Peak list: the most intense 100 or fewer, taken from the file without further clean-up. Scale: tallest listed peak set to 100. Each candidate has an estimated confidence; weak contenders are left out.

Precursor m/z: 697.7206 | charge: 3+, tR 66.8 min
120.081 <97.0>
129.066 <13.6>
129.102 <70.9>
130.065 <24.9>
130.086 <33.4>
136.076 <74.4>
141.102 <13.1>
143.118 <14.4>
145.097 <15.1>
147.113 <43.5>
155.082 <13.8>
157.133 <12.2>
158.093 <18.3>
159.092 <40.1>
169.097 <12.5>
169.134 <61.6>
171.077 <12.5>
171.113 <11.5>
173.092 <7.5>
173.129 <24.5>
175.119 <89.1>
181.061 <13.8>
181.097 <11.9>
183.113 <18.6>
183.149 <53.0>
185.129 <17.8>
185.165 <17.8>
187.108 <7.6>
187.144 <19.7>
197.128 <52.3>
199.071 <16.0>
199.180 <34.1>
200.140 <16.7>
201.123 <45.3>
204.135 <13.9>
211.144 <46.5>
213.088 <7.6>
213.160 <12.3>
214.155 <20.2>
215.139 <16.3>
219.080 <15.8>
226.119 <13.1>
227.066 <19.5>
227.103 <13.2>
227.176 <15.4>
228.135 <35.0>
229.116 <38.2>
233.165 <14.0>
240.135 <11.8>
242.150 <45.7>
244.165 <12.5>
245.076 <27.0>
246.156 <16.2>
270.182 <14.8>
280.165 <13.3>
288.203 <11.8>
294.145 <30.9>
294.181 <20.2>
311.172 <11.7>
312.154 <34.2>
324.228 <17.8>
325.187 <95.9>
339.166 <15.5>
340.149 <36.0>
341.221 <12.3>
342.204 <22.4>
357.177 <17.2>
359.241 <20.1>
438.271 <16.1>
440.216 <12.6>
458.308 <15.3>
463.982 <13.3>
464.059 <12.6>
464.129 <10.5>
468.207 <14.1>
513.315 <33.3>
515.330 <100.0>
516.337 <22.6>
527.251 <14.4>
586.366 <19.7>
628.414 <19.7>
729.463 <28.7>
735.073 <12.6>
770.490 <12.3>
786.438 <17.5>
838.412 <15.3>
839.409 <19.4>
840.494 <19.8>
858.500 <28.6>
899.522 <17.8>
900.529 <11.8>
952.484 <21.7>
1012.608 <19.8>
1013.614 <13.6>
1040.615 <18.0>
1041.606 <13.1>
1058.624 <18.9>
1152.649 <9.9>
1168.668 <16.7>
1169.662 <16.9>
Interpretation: EDLQPVQIQS(-18.01)LETLGVLAR
Estimated confidence: 45%
Runners-up: ED(-18.01)LQPVQIQSLETLGVLAR (confidence 25%)
These differ only in where the modification sits.
Measured neutral mass: 2090.140 Da
Ions assigned under the best match:
158.093 → y1-NH3
175.119 → y1
227.066 → b2-H2O
245.076 → b2
246.156 → y2
270.182 → int(LGV)
294.145 → int(S(-18.01)LE-H2O)
311.172 → int(IQS(-18.01))
312.154 → int(S(-18.01)LE)
325.187 → int(QPV)
340.149 → b3-H2O
341.221 → int(VQI)
357.177 → int(DLQ)
359.241 → y3
438.271 → int(LQPV)
440.216 → int(QS(-18.01)LE)
458.308 → y4
468.207 → b4-H2O
515.330 → y5
516.337 → y5 isotope
628.414 → y6
729.463 → y7
840.494 → y8-H2O
858.500 → y8
1040.615 → y10
1168.668 → y11
1169.662 → y11 isotope

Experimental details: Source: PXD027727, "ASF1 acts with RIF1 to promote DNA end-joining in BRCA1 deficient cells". The sample comes from Homo sapiens. Recorded for this sample: strain: HEK293T; material: cells; genotype: overexpression of SFB-tagged ASF1B; treatment: bait: SFB-ASF1B; extract: tandem affinity purification. Proteins were cut into peptides with trypsin. Acquired on Q Exactive HF with HCD.